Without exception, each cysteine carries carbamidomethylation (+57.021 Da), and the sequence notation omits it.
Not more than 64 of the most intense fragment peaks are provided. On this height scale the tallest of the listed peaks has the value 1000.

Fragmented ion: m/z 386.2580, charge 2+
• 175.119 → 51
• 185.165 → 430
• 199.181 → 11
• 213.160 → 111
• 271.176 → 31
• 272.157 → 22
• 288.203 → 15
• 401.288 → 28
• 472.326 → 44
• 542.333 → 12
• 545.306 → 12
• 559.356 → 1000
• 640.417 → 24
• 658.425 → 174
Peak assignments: 175.119 y(1); 185.165 a(2); 213.160 b(2); 271.176 y(2)-NH3; 288.203 y(2); 401.288 y(3); 472.326 y(4); 542.333 y(5)-NH3; 559.356 y(5); 640.417 y(6)-H2O; 658.425 y(6)
Likeliest peptide: IVSAILR
How sure: 99%
PTMs: none
Calculated mass: 770.5014 Da
Intensity explained: 98%

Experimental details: Experimental condition: run type: standard. Fragmentation method: HCD. Source: synthetic peptides.